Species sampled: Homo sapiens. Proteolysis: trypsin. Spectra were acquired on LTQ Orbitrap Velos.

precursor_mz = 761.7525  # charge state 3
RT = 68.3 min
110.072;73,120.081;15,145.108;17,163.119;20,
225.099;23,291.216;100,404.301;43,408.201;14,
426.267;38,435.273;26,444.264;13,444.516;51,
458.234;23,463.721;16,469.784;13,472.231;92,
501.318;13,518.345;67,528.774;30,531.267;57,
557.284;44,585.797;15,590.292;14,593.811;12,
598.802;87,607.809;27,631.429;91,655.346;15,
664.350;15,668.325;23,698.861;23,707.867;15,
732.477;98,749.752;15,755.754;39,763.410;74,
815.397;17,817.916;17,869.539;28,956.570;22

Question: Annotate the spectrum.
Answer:
* 110.072 = imm. H
* 120.081 = imm. F
* 145.108 = intact tag
* 225.099 = internal SH
* 291.216 = y1+
* 404.301 = y2+
* 408.201 = b5++
* 426.267 = y6-H2O++
* 435.273 = y6++
* 463.721 = b6-NH3++
* 469.784 = y7-H2O++
* 472.231 = b6++
* 501.318 = y3-NH3+
* 518.345 = y3+
* 528.774 = b7++
* 531.267 = b3+
* 557.284 = b8++
* 598.802 = b9-H2O++
* 607.809 = b9++
* 631.429 = y4+
* 655.346 = b10-H2O++
* 664.350 = b10++
* 668.325 = b4+
* 698.861 = b11-H2O++
* 707.867 = b11++
* 732.477 = y5+
* 755.754 = prec-H2O+++
* 815.397 = b5+
* 817.916 = b13-H2O++
* 869.539 = y6+
* 956.570 = y7+

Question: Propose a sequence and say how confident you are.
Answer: (+144.10)-DRDHFQLGTLSHTLNIK(+144.10), probability 99%

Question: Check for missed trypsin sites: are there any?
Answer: The enzyme failed to cut after R2, giving a count of 1.

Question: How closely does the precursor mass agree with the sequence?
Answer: The calculated m/z is 761.7531, so the error is -0.8 ppm.